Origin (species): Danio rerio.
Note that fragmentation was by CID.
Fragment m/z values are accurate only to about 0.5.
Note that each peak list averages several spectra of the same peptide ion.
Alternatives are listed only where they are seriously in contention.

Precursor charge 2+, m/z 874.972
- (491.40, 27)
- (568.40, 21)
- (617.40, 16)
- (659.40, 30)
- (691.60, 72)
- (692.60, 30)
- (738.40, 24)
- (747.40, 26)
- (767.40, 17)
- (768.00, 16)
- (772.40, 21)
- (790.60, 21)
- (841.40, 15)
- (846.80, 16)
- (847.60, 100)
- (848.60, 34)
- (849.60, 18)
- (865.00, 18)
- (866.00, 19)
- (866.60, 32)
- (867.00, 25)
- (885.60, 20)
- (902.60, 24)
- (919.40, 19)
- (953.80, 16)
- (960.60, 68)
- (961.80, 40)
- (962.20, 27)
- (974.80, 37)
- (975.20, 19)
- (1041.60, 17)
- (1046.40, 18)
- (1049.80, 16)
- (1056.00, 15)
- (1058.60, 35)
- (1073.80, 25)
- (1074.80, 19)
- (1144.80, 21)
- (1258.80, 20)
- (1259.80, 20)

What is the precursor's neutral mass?
The expression (m/z − 1.00728) × 2 evaluates to 1747.929 Da.

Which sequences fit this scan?
SQFGANAILGVSLAIC(+57.02)K
Conf.: very high, 99%

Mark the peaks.
491.40 = y4 or b5; 659.40 = b7-NH3; 691.60 = y6; 692.60 = y6 isotope; 772.40 = b8-NH3; 790.60 = y7; 847.60 = y8; 848.60 = y8 isotope; 866.00 = precursor-H2O 2+; 885.60 = b9-NH3; 902.60 = b9; 960.60 = y9; 1041.60 = b11-NH3; 1058.60 = b11; 1073.80 = y10; 1074.80 = y10 isotope; 1144.80 = y11; 1258.80 = y12 or b13

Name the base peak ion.
The peak at m/z 847.60 comes from y8, that is, the last 8 residues (GVSLAICK), charge 1+.

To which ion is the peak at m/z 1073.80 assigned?
The peak at m/z 1073.80 comes from y10, that is, the last 10 residues (ILGVSLAICK), charge 1+.